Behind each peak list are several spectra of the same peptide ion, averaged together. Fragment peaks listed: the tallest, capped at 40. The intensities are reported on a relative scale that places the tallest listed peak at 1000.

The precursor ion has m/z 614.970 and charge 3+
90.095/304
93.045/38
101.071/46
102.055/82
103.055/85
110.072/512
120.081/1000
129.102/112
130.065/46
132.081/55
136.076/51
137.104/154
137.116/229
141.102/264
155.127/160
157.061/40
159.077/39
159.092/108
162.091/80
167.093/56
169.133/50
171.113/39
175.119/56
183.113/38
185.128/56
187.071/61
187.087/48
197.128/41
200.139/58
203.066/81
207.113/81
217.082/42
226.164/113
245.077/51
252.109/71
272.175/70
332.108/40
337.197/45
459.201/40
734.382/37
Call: LWDAVTGQHDK[Label:13C(6)15N(2)]DDQAK[Label:13C(6)15N(2)] (toss-up)
Annotated peaks: 155.127 = y1, 226.164 = y2, 137.116 = y1-18, 337.197 = y3-17, 272.175 = a2, 101.071 = Imm-Q, 110.072 = Imm-H, 159.092 = Imm-W

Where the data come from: The specimen is from Escherichia coli. MS2 fragmentation method: HCD.